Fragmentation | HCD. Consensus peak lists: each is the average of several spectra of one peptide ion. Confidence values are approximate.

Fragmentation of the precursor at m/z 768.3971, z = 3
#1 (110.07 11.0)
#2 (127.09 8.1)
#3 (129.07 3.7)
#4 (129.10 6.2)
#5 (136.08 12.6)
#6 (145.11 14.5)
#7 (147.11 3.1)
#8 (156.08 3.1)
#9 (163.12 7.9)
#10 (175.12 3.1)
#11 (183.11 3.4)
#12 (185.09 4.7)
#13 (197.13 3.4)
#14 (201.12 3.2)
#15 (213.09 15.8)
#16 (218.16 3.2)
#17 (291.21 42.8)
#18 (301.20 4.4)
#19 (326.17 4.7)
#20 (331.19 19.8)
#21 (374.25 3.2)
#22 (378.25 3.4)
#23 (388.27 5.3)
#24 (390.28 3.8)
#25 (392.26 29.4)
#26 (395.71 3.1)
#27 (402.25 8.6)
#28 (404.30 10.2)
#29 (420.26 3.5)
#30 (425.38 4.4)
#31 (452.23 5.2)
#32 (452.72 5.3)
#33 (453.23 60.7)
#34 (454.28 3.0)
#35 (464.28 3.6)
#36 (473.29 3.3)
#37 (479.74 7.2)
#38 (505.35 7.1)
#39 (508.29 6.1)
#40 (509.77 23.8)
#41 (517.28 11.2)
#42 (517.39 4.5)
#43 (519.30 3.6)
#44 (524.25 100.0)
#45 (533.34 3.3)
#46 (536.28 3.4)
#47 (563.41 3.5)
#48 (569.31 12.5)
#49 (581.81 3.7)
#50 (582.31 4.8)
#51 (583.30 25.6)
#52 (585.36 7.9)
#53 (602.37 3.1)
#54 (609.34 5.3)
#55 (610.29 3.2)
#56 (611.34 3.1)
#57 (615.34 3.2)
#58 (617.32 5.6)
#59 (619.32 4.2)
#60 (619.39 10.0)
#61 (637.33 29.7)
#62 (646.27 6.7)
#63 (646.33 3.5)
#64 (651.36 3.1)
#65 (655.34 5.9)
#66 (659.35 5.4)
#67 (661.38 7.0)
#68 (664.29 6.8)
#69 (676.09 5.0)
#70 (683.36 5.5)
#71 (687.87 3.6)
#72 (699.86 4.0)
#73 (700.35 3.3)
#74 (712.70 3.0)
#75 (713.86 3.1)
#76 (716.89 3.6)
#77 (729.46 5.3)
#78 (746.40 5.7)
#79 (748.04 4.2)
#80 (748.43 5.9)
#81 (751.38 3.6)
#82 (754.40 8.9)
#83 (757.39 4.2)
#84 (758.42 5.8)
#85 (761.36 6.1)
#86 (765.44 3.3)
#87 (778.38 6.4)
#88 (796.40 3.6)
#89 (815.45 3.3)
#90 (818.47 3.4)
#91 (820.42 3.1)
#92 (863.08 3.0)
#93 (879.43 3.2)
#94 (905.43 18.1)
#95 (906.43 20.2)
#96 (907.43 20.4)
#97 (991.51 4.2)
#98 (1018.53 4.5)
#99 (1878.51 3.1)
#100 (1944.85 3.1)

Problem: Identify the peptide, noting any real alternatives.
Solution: {"[iTRAQ4plex]-EK[iTRAQ4plex]DEDLFFNEENITK[iTRAQ4plex]": 0.99}

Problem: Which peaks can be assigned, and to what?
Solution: 453.23 is b5 2+; 291.21 is y1; 392.26 is y2; 583.30 is b7 2+; 509.77 is b6 2+; 331.19 is b3 2+; 145.11 is tag ion; 619.39 is y4; 505.35 is y3; 661.38 is b3; 778.38 is b10 2+; 748.43 is y5; 1018.53 is b6; 301.20 is y4-H2O 2+; 991.51 is y7; 757.39 is y11 2+; 879.43 is y13 2+; 374.25 is y2-H2O; 602.37 is y4-NH3; 713.86 is b9 2+; 395.71 is b4 2+

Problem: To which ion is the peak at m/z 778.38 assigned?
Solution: The peak at m/z 778.38 is the ion b10 2+, which here means the first 10 residues (EKDEDLFFNE), charge 2+.

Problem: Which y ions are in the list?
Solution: y1, y2, y3, y4, y5, y7, y11 and y13.

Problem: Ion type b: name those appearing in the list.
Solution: b3, b4, b5, b6, b7, b9 and b10.